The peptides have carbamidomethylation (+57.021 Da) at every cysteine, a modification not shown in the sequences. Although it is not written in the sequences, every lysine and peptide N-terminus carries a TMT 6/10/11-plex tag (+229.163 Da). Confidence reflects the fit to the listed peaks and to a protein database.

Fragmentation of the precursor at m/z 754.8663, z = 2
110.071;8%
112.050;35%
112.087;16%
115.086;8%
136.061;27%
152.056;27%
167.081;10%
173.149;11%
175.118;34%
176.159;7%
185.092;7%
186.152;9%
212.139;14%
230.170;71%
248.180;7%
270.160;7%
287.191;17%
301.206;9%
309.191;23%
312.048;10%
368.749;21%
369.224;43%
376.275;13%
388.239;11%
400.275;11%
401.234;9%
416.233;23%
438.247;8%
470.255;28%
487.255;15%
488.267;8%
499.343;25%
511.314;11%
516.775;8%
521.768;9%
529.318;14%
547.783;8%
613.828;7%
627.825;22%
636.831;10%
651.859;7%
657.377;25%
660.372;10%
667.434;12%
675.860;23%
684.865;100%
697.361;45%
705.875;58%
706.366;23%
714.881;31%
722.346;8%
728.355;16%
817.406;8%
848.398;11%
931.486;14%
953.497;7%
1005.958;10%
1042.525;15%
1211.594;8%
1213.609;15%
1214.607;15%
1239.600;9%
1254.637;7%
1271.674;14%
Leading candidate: GELQCRS(+79.97)PPR, probability 99%
PTMs: phosphorylation on S7
Elemental formula: C56[13C]4H103N19[15N]O21PS
Precursor mass error: +0.7 ppm
Share of listed intensity explained: 32%
Bond coverage: 8 of 9
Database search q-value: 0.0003
Source protein: TBC1 domain family member 10A (TBC1D10A, Q9BXI6)
Location: 377-386
Fragment ions: 112.087 is imm(R-NH3), 175.118 is y1, 230.170 is whole tag, 287.191 is b1, 369.224 is y3, 388.239 is a2, 416.233 is b2, 438.247 is y4-H3PO4, 487.255 is b6++, 521.768 is b7-H3PO4++, 529.318 is b3, 657.377 is b4, 705.875 is precursor-H3PO4++, 817.406 is b5, 1042.525 is b7-H3PO4

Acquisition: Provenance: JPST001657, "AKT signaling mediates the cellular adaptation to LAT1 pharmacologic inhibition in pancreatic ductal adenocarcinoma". The origin of the sample is Homo sapiens. Cell lysates digested, labelled with tandem mass tags, phosphopeptides enriched by immobilized metal affinity chromatography (stepwise elution fractions); LC-MS/MS on a Q Exactive with MS2-based TMT quantitation. The digest was prepared with trypsin. The mass spectrometer used for acquisition was Q Exactive.